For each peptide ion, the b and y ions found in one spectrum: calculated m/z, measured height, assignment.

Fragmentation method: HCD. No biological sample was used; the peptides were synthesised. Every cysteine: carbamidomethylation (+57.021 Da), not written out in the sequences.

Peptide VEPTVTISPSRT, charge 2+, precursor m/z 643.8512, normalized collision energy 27
229.118	11	b2
326.171	1	b3
363.199	1	y3
381.211	4	y7++
427.219	1	b4
430.745	1	y8++
460.251	9	y4
481.269	1	y9++
526.287	2	b5
529.796	100	y10++
547.283	25	y5
594.317	2	y11++
627.335	1	b6
660.367	12	y6
740.419	1	b7
761.415	34	y7
827.451	1	b8
860.484	16	y8
961.531	7	y9
1058.584	27	y10
1187.627	1	y11

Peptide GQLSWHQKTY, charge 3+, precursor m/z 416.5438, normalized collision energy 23
182.081	4	y1
186.087	27	b2
283.129	5	y2
299.171	2	b3
338.674	4	y5++
386.203	1	b4
431.714	9	y6++
475.230	36	y7++
531.772	100	y8++
533.775	1	b9++
539.282	4	y4
595.801	1	y9++
676.341	5	y5
862.421	1	y6
949.453	1	y7

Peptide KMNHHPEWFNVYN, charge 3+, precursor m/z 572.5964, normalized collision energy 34
133.061	100	y1
296.124	27	y2
374.186	2	b3
437.703	9	b7++
511.245	10	b4
530.743	22	b8++
603.272	2	y9++
604.277	33	b9++
648.303	33	b5
661.298	91	b10++
710.833	26	b11++
745.356	4	b6
874.399	9	b7
1060.478	3	b8
1207.547	2	b9
1321.589	2	b10

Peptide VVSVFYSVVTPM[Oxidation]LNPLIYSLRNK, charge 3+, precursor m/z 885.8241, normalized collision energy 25
199.144	37	b2
261.156	2	y2
286.176	27	b3
385.245	15	b4
417.257	2	y3
532.313	14	b5
552.332	5	y9++
609.354	2	y10++
617.373	5	y5
695.376	8	b6
739.413	2	y12++
780.436	13	y6
782.408	7	b7
787.940	84	y13++
838.464	69	y14++
881.477	4	b8
887.998	100	y15++
893.520	5	y7
937.532	37	y16++
981.048	96	y17++
1062.580	81	y18++
1103.657	12	y9
1136.114	70	y19++
1185.648	10	y20++
1198.158	3	b21++
1217.700	4	y10
1229.164	42	y21++
1574.872	12	y13
1675.920	3	y14

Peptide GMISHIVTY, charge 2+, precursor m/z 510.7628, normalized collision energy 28
182.081	100	y1
189.069	15	b2
283.129	93	y2
302.153	3	b3
320.168	2	b6++
369.702	1	b7++
389.185	1	b4
416.732	2	y7++
420.226	4	b8++
482.252	1	y8++
495.281	1	y4
526.244	19	b5
632.340	3	y5
639.328	55	b6
719.372	14	y6
738.397	85	b7
832.456	19	y7
839.444	40	b8